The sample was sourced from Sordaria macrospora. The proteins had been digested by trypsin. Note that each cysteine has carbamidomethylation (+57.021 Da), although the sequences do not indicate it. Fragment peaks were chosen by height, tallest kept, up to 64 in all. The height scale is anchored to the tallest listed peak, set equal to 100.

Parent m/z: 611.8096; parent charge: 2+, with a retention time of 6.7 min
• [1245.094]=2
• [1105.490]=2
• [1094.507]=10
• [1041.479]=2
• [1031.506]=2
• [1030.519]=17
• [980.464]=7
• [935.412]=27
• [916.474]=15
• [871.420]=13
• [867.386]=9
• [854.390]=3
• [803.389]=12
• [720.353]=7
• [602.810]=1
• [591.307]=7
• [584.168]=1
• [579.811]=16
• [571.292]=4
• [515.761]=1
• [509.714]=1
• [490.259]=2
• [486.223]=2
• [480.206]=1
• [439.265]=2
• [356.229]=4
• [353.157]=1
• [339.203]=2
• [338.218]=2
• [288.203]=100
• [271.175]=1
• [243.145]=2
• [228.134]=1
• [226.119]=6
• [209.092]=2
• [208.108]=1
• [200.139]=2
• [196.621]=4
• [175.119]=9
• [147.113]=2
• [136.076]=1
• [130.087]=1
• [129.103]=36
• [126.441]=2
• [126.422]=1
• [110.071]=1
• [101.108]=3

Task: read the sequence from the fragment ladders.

The precursor at m/z 611.8096 with charge 2+ has a neutral mass of 1221.605 Da.

Reading from the C-terminal end, the y series starts at water plus a proton (19.018):
y1 175.119: +156.101 = R
y2 288.203: +113.084 = L/I
y4 490.259: +202.056 = tentatively D + S, order unknown
y5 591.307: +101.048 = T
y6 720.353: +129.046 = E
y7 867.386: +147.033 = M(+15.99)
y8 980.464: +113.078 = L/I
y9 1094.507: +114.043 = N
Taking the last y ion from MH+ leaves 128.10 = K

b ladder as read from the N-terminus, with a proton (1.007) as the base:
b2 243.145: +242.138 = tentatively E + L/I, or K + N, order unknown
b3 356.229: +113.084 = L/I
b ion 935.412: +579.183 = a gap that this step does not resolve
Delta mass, final b ion to full peptide (MH+ minus water): 269.19 = tentatively L/I + R, order unknown

Partial sequence: KNLM[+15.9949]ET<gap 202.056>LR. L is written for L/I.

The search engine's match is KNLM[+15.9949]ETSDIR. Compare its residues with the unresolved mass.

202.056: SD, 202.059 by calculation
The whole peptide comes to 1221.602 Da, against 1221.605 measured.

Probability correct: 0.99
Explained peaks: 101.108: a1; 175.119: y1; 200.139: int NL-CO; 226.119: b2-NH3; 228.134: int NL; 243.145: b2; 271.175: y2-NH3; 288.203: y2; 338.218: b3-H2O; 339.203: b3-NH3; 356.229: b3; 439.265: b4-CH4SO; 490.259: y4; 579.811: parent-CH4SO++; 591.307: y5; 602.810: parent-H2O++; 720.353: y6; 803.389: y7-CH4SO; 867.386: y7; 871.420: b8-CH4SO; 916.474: y8-CH4SO; 935.412: b8; 980.464: y8; 1030.519: y9-CH4SO; 1094.507: y9